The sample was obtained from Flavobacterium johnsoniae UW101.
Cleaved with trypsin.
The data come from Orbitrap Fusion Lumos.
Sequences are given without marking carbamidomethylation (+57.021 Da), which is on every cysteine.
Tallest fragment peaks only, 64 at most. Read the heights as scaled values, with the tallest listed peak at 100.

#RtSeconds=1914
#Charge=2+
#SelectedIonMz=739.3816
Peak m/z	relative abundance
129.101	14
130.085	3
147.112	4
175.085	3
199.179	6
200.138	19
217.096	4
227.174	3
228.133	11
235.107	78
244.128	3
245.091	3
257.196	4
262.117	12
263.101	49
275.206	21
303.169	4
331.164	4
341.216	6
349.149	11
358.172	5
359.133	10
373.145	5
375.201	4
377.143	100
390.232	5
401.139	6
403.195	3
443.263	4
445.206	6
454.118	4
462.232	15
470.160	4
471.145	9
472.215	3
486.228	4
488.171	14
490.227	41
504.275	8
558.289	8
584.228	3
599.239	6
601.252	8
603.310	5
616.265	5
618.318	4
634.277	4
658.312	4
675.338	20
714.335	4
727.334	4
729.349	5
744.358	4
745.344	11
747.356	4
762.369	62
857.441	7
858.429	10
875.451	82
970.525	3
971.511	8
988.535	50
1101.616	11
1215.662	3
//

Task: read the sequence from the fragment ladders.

For the precursor at m/z 739.3816 in charge state 2+, the neutral mass is 1476.749 Da.

The y ladder begins at 19.018 (water plus a proton) and is read from the C-terminus:
y1 147.112: +128.094 = K
y2 275.206: +128.094 = K
y3 390.232: +115.026 = D
y4 504.275: +114.043 = N
y5 618.318: +114.043 = N
y6 675.338: +57.020 = G
y7 762.369: +87.031 = S
y8 875.451: +113.082 = L/I
y9 988.535: +113.084 = L/I
y10 1101.616: +113.081 = L/I
y11 1215.662: +114.046 = N
From the last y ion up to MH+: 262.09 = possibly D + F, or M + M

b series from the N-terminal end, starting value H+ (1.007):
b2 263.101: +262.094 = possibly D + F, or M + M
b3 377.143: +114.042 = N
b4 490.227: +113.084 = L/I
b5 603.310: +113.083 = L/I

What the steps support is (262.094 Da)NLLLSGNNDKK; they leave the rest open. Read L as L or I.

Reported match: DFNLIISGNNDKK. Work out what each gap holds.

262.094 Da is DF, whose residues add up to 262.095.
Its calculated mass is 1476.757 Da, and the precursor gives 1476.749.

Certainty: 99%
Annotated peaks: 147.11 = y1 +K; 275.21 = y2 +K; 390.23 = y3 +D; 504.28 = y4 +N; 618.32 = y5 +N; 675.34 = y6 +G; 762.37 = y7 +S; 875.45 = y8 +I; 988.54 = y9 +I; 1101.62 = y10 +L; 1215.66 = y11 +N; 263.10 = b2 +DF; 377.14 = b3 +N; 490.23 = b4 +L; 603.31 = b5 +I; 129.10 = y1-18; 130.09 = y1-17; 257.20 = y2-18; 658.31 = y6-17; 744.36 = y7-18; 745.34 = y7-17; 857.44 = y8-18; 858.43 = y8-17; 970.53 = y9-18; 971.51 = y9-17; 245.09 = b2-18; 359.13 = b3-18; 472.22 = b4-18; 235.11 = a2; 349.15 = a3; 462.23 = a4; 199.18 = internal LI-28; 200.14 = internal NL-28; 227.17 = internal LI; 228.13 = internal NL; 244.13 = internal DK; 262.12 = internal FN; 341.22 = internal NLI; 358.17 = internal NDK; 373.15 = internal SGNN; 375.20 = internal FNL; 401.14 = internal GNND